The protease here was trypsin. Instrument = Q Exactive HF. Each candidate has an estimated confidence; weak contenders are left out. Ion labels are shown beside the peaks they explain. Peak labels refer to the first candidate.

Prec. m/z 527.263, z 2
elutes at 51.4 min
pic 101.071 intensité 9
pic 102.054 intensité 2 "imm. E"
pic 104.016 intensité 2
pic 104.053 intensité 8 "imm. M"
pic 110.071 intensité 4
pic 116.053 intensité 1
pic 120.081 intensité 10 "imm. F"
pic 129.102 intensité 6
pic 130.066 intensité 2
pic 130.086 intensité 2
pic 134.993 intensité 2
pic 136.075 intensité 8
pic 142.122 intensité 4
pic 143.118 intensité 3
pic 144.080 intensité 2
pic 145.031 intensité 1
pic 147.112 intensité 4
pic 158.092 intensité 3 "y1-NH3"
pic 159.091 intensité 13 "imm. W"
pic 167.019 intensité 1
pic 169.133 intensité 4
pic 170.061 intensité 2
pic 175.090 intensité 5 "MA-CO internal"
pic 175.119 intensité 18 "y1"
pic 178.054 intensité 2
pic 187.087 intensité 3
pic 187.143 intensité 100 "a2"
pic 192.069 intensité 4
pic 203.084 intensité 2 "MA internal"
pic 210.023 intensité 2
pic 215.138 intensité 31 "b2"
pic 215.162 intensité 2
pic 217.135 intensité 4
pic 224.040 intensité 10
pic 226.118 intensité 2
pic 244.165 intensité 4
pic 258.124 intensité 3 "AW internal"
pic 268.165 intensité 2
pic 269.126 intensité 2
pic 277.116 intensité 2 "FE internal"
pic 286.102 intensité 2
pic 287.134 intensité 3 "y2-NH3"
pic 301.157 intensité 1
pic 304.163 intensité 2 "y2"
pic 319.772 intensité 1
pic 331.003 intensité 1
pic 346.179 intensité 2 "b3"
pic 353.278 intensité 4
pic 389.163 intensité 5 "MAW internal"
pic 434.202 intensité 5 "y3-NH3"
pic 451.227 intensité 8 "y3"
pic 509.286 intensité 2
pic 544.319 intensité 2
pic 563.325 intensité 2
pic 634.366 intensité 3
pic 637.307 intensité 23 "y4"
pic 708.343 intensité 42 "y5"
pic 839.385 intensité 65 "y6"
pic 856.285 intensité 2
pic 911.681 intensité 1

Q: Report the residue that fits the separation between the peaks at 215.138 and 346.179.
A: Spacing 131.041 -> methionine (M), residue mass 131.040.

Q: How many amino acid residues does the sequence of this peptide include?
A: Length: 8 residues.

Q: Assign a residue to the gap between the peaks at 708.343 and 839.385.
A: A gap of 131.042 fits methionine (M), residue mass 131.040.

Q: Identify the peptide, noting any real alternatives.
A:
* TLMAWFER (very high)

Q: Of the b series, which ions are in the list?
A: b2 and b3.

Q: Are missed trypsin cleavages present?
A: Zero.

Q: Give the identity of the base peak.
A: m/z 187.143 is assigned as a2, that is, the first 2 residues (TL), charge 1+, minus CO.

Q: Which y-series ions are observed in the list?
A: y1, y2, y3, y4, y5 and y6.